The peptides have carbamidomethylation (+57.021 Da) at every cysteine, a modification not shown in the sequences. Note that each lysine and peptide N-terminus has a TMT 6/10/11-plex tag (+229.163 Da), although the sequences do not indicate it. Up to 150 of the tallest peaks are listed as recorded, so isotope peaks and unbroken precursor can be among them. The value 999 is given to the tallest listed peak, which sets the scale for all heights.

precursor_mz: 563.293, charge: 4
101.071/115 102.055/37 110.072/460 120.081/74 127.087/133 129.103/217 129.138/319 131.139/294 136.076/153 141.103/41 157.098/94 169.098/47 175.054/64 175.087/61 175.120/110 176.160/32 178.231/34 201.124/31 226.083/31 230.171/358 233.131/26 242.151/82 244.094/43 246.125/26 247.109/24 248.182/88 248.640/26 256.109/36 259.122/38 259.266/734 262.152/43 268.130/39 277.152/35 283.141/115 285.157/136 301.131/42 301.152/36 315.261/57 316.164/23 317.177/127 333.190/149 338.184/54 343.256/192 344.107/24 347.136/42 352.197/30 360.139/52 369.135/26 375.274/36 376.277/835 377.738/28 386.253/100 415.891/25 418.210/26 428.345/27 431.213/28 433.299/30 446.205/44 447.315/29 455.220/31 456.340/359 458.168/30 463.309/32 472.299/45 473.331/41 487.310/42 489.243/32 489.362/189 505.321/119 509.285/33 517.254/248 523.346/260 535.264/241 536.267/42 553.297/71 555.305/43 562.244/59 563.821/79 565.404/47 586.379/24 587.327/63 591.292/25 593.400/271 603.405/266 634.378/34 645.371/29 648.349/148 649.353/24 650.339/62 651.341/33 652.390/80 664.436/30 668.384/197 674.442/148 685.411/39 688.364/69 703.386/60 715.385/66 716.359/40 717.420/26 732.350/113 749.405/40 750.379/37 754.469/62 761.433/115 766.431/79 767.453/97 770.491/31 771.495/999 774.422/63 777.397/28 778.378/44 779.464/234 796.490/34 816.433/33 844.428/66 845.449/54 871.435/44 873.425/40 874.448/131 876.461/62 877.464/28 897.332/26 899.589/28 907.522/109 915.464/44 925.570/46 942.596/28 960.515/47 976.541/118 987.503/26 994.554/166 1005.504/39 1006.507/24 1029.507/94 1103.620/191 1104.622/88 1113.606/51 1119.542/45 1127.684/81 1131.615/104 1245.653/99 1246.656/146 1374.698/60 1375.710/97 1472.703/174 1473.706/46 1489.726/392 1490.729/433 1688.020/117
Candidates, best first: {"IIHADQSHNEDLLW(ox)ASR": "fairly confident, 90%"}
PTMs: oxidation on W14 | Chemical formula: C95[13C]4H153N28[15N]O31 | Calculated monoisotopic mass: 2249.1392 Da | Backbone bonds with an ion: 16 of 16 | Source protein: Uncharacterized FAD-linked oxidoreductase YvdP (yvdP, O06997) | Position in protein: 165-181 | Precursor neutral mass: 2249.143 Da
Ions assigned: 101.071: Imm-Q; 102.055: Imm-E; 110.072: Imm-H; 129.138: reporter; 131.139: reporter; 175.120: y1; 230.171: whole tag; 262.152: y2; 315.261: a1; 316.164: y3-NH3; 333.190: y3; 343.256: b1; 415.891: b9³⁺; 428.345: a2; 456.340: b2; 517.254: y4-H2O; 535.264: y4; 536.267: y4 13C; 565.404: a3; 593.400: b3; 648.349: y5; 649.353: y5 13C; 664.436: b4; 761.433: y6; 779.464: b5; 876.461: y7; 877.464: y7 13C; 907.522: b6; 976.541: b7-H2O; 994.554: b7; 1005.504: y8; 1006.507: y8 13C; 1103.620: a8; 1104.622: a8 13C; 1113.606: b8-H2O; 1119.542: y9; 1131.615: b8; 1245.653: b9; 1246.656: b9 13C; 1374.698: b10; 1375.710: b10 13C; 1472.703: b11-NH3; 1473.706: b11-NH3 13C; 1489.726: b11; 1490.729: b11 13C

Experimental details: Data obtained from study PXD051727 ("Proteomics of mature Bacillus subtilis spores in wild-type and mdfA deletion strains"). Sample species: Bacillus subtilis PY79. Sample conditions: strain: PY79; material: mature spores; extract: high pH reversed-phase peptide fraction; fraction: 3. Peptides were generated by digestion with trypsin. Acquisition was done on Orbitrap Fusion.